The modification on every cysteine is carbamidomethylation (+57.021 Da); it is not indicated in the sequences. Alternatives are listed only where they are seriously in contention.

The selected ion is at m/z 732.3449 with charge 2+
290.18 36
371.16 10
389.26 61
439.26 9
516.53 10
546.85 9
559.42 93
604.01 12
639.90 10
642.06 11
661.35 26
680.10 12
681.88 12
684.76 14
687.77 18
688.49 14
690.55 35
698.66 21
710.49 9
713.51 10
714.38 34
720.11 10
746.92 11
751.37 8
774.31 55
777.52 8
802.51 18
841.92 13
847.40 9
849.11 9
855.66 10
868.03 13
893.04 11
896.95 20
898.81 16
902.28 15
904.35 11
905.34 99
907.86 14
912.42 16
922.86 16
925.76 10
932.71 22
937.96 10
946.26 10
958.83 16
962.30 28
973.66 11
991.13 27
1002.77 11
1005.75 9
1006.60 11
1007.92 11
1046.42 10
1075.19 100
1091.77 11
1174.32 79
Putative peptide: [Gln->pyro-Glu]-QSGFEEIMGLVDR
Confidence: 99%
Chemical formula: C63H98N16O22S; Calculated mass: 1462.6762 Da; Mass error: -0.7 ppm; Share of listed intensity explained: 44%; Bonds covered: 7 of 12; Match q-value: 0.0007; Observed mass: 1462.675 Da; Residues whose order the peaks leave open: Q1-E5, D12-R13
Ions assigned: 290.18 = y2 | 371.16 = y3-H2O | 389.26 = y3 | 559.42 = y5 | 661.35 = b6 | 690.55 = y6 | 774.31 = b7 | 905.34 = b8 | 932.71 = y8 | 962.30 = b9 | 1174.32 = b11

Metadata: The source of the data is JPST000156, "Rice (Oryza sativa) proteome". The biological material was derived from Oryza sativa. Enzymatic digestion was performed using trypsin. The measurements were made on LTQ Orbitrap. The fragment scans are low resolution (about ±0.5 m/z).